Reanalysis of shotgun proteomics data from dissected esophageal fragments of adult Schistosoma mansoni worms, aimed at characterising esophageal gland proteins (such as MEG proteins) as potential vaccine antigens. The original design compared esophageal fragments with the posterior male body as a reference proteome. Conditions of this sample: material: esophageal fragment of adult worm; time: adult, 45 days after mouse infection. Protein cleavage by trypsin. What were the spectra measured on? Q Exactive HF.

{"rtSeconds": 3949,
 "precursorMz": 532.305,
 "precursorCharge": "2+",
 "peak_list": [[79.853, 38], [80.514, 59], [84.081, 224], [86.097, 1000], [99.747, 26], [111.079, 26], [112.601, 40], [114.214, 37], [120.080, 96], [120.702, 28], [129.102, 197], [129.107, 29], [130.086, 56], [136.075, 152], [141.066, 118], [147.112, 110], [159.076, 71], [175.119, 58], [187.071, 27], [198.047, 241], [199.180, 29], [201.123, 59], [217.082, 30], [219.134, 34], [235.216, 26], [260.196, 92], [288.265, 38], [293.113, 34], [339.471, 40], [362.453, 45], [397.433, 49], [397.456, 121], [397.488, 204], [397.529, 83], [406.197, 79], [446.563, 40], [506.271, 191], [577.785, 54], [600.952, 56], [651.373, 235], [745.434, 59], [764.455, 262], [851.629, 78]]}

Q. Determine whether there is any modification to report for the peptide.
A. No, there is none to report.

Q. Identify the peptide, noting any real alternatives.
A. ADLLEYVIK
Confidence: 0.98
Could also be: none

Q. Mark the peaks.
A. 147.112 [y1], 260.196 [y2], 651.373 [y5], 764.455 [y6], 187.071 [b2], 129.102 [y1-H2O], 130.086 [y1-NH3], 159.076 [a2], 293.113 [EY internal], 406.197 [LEY internal], 84.081 [imm. K-NH3], 86.097 [imm. L/I], 136.075 [imm. Y]

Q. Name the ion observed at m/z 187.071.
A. m/z: 187.071 | Ion: b2 | Description: the first 2 residues (AD), charge 1+

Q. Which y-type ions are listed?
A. y1, y2, y5 and y6.